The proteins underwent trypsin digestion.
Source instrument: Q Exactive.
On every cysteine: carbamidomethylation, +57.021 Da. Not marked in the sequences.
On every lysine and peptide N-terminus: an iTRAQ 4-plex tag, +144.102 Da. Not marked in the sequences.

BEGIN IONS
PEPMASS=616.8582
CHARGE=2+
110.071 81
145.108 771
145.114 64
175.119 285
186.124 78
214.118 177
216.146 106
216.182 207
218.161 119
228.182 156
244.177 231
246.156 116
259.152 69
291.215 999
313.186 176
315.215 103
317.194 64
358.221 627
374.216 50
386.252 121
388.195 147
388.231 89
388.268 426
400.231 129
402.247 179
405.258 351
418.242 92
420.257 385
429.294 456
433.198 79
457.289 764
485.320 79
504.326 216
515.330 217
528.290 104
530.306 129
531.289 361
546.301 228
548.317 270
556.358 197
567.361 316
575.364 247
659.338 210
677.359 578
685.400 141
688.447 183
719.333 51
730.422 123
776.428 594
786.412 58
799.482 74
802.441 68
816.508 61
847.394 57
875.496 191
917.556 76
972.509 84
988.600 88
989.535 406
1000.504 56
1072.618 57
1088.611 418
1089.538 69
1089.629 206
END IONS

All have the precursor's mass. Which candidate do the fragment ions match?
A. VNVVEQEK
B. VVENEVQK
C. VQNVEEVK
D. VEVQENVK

(A)

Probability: 99%
What each peak is: y1 = 291.215; y2 = 420.257; y3 = 548.317; y4 = 677.359; y5 = 776.428; y6 = 875.496; y7 = 989.535; b1 = 244.177; b2 = 358.221; b3 = 457.289; b4 = 556.358; b5 = 685.400; y2-H2O = 402.247; y3-H2O = 530.306; y3-NH3 = 531.289; y7-NH3 = 972.509; a1 = 216.182; a3 = 429.294; int. NV-CO = 186.124; int. NV = 214.118; int. NVV = 313.186; whole tag = 145.108